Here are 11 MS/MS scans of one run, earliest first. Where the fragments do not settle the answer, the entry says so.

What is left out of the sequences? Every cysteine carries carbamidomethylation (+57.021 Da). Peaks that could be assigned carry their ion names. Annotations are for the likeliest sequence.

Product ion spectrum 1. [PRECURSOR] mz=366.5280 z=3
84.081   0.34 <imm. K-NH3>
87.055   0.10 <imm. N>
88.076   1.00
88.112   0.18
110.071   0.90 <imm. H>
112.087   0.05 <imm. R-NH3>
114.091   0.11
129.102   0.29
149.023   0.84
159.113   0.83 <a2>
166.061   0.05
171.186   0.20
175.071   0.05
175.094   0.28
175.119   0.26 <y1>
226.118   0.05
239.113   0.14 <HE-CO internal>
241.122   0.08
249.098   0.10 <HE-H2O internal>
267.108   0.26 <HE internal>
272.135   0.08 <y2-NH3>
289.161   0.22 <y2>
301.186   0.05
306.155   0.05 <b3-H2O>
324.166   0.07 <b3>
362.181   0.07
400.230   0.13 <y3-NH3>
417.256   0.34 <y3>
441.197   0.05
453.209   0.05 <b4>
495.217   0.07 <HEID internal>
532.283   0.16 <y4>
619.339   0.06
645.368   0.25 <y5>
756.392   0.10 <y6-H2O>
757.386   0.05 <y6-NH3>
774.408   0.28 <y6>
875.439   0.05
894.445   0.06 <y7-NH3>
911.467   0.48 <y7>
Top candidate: SVHEIDKNR (prob. 0.99)
Calculated monoisotopic mass: 1096.5625 Da

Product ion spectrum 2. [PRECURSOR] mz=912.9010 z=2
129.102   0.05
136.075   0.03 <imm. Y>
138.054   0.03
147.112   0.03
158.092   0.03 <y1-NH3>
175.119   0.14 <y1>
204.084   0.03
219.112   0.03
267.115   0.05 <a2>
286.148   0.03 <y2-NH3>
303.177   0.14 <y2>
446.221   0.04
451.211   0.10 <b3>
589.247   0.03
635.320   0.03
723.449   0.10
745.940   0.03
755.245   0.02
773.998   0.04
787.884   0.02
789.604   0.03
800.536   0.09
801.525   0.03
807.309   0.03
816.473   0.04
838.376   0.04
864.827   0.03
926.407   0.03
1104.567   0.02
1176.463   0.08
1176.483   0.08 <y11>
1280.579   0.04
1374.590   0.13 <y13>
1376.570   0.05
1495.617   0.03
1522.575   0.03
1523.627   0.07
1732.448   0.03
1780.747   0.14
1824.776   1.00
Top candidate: YMRPTPGGCCAAAEQR (prob. 0.90)
Calculated monoisotopic mass: 1823.7865 Da
Taxon: Schistosoma mansoni

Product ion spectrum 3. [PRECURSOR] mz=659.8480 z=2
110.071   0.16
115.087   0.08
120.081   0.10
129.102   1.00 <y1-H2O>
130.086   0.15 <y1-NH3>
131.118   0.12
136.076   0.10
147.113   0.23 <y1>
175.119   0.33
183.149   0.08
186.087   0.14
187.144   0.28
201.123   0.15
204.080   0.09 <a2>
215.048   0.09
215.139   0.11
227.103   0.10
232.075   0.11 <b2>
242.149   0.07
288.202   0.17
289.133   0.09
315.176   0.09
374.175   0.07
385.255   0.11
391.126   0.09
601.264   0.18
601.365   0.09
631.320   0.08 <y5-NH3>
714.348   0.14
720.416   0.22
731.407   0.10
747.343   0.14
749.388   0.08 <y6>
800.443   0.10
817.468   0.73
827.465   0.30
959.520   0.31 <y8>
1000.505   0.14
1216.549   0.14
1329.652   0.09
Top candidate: ACKPITCEIVK (prob. 0.90)
Calculated monoisotopic mass: 1317.6785 Da

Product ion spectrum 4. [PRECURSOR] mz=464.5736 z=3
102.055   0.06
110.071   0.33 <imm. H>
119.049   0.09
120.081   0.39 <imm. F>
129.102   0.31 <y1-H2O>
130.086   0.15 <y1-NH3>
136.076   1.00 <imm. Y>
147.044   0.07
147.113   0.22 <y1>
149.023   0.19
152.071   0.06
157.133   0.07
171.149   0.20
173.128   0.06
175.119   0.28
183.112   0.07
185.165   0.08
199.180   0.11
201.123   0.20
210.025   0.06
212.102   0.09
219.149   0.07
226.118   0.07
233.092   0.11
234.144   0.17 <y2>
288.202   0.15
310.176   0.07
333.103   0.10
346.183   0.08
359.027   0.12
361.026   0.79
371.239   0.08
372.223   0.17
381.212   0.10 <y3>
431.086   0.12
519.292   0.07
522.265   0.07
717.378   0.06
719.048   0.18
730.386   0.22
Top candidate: YNVQHQQIFSK (prob. 0.90)
Calculated monoisotopic mass: 1390.6993 Da
Taxon: Schistosoma mansoni

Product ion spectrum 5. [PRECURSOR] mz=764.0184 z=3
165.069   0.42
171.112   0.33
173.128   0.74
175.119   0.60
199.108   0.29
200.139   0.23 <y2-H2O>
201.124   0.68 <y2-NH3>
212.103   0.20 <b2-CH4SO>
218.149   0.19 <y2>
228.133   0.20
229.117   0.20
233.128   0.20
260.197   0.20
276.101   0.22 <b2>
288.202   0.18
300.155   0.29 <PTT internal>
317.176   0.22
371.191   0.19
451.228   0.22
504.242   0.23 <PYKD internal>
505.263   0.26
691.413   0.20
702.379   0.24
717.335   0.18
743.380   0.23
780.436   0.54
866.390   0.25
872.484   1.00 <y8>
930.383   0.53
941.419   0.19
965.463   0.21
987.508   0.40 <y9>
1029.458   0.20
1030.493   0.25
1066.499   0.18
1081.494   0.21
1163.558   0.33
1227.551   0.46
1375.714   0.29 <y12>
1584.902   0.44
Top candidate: M(ox)QFTM(ox)DEPYKDPTTNIQAK (prob. 0.90)
Calculated monoisotopic mass: 2289.0293 Da
Taxon: Schistosoma mansoni

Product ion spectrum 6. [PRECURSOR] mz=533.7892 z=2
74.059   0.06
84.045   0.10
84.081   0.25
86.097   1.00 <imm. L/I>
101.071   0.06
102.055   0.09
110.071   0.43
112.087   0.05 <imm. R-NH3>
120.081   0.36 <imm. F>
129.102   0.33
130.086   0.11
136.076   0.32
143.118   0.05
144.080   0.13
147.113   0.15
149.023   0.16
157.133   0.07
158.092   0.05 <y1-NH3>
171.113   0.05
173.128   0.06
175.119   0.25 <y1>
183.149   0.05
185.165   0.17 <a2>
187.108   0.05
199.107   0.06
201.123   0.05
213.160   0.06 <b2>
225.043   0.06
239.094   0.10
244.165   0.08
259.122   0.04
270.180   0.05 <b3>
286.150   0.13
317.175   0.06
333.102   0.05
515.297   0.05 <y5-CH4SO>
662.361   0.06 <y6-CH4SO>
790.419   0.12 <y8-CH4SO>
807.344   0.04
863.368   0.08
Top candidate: VLGAFGLSM(ox)R (prob. 0.90)
Calculated monoisotopic mass: 1065.5641 Da
Taxon: Schistosoma mansoni

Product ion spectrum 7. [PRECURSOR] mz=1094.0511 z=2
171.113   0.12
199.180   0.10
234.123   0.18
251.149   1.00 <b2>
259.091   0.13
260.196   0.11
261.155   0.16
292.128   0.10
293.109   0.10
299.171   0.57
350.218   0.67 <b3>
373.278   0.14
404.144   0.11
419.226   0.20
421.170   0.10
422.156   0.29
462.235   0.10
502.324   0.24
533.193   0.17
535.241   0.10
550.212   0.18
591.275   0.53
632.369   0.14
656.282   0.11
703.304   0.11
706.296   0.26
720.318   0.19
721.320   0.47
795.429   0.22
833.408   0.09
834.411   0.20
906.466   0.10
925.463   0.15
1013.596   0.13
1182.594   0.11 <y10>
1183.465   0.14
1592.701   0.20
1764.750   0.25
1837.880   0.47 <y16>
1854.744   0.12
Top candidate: LHVPSNELDKNESLSYDVK (prob. 0.60)

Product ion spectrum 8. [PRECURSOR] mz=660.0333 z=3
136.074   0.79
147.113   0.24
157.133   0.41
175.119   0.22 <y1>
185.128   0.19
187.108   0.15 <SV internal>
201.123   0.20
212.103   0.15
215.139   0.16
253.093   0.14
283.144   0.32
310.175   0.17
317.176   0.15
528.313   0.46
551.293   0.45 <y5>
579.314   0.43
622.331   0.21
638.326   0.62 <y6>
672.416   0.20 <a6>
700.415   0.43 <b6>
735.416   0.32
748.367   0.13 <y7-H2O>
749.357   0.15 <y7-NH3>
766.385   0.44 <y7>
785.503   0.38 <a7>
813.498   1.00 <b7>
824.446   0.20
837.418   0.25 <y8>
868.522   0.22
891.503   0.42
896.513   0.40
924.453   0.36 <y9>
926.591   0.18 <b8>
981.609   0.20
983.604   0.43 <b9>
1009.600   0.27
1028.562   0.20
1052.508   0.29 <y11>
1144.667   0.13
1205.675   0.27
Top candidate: FIRPSVLIGASAQSGAFTR (prob. 0.99)
Calculated monoisotopic mass: 1977.0796 Da
Taxon: Schistosoma mansoni

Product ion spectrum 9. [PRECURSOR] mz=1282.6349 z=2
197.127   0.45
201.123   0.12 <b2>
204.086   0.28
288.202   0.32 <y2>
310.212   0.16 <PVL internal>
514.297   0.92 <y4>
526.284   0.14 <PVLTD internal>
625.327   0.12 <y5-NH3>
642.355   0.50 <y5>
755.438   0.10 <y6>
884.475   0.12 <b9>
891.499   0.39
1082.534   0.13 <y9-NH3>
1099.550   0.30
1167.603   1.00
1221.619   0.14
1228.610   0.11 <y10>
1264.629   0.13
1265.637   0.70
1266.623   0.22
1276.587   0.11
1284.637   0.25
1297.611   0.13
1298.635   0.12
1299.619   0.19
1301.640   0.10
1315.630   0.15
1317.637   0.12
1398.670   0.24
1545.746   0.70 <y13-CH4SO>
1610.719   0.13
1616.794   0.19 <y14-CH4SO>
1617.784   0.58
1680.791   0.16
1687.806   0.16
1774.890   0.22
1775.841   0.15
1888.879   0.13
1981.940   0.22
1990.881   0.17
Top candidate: VTPVLTDSAAFM(ox)SENTEIQPEIR (prob. 0.90)
Calculated monoisotopic mass: 2563.2476 Da
Taxon: Schistosoma mansoni

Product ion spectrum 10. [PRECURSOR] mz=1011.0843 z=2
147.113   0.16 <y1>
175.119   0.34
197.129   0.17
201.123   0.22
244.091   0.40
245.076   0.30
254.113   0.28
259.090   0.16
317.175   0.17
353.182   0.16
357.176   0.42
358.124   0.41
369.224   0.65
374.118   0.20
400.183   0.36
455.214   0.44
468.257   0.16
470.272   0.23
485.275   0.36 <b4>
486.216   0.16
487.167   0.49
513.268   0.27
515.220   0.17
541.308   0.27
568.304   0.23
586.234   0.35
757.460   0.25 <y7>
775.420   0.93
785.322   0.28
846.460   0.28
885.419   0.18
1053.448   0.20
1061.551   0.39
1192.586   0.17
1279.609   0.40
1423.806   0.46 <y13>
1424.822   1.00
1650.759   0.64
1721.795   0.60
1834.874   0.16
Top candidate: IKNEIPELDIVGQQLAIK (prob. 0.60)
Probably co-isolated: LSLPSSVDGGWVIAGGQESMSQAPHATPPR [z=3] - y1 175.119, b2 201.123, y3 369.224, y4 470.272, y5 541.308, y7 775.420, y8 846.460, y10 1061.551, y11 1192.586, y16 1650.759, y17 1721.795

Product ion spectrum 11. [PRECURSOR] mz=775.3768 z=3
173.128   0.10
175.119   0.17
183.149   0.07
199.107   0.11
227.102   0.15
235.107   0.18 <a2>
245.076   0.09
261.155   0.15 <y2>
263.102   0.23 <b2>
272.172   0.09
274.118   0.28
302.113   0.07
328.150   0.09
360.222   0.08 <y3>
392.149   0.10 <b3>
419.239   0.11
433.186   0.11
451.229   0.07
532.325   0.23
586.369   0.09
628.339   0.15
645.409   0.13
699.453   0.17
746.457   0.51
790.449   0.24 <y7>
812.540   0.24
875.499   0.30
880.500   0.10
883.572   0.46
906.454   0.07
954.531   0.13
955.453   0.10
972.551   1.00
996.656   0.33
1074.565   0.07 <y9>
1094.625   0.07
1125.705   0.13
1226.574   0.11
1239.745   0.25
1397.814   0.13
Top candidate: FDESTVQNDITHFPFSVVNK (prob. 0.90)
Calculated monoisotopic mass: 2323.1121 Da
Taxon: Schistosoma mansoni

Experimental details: Sample origin: Schistosoma mansoni. Conditions of this sample: material: male head; time: adult, 45 days after mouse infection; sex: male. Proteins were digested with trypsin.